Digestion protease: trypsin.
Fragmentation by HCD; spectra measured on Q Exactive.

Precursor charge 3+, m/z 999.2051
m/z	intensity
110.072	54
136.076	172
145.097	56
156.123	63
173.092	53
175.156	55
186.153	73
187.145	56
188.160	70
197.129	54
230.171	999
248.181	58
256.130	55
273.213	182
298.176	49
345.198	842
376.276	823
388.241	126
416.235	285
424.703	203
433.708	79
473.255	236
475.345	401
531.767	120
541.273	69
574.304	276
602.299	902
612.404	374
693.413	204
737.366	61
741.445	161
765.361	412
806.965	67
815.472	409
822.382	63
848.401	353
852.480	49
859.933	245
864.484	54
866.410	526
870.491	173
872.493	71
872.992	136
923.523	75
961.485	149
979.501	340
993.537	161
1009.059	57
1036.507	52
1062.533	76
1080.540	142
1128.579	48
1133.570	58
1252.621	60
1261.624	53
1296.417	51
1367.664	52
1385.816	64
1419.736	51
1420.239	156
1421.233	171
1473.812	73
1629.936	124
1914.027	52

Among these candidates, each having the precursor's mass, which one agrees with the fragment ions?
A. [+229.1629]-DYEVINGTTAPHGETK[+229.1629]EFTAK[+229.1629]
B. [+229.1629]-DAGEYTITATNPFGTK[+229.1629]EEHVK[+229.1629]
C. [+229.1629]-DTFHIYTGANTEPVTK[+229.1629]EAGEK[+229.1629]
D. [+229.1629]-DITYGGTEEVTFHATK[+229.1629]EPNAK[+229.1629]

[+229.1629]-DAGEYTITATNPFGTK[+229.1629]EEHVK[+229.1629], choice B.

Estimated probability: 99%
Explained peaks:
110.07: immonium H
136.08: immonium Y
145.10: int. TA-28
173.09: int. TA
230.17: whole tag
345.20: b1
376.28: y1
388.24: a2
416.24: b2
473.26: b3
475.35: y2
574.30: a4
602.30: b4
612.40: y3
693.41: y8^2+
737.37: a5
741.45: y4
765.36: b5
806.97: y10-17^2+
815.47: y10^2+
848.40: b6-18
852.48: y5-18
866.41: b6
870.49: y5
872.49: y11^2+
872.99: y11^2+ isotope
961.49: b7-18
979.50: b7
993.54: prec-17^3+
1009.06: y14^2+
1062.53: b8-18
1080.54: b8
1133.57: b9-18
1252.62: b10
1385.82: y8
1629.94: y10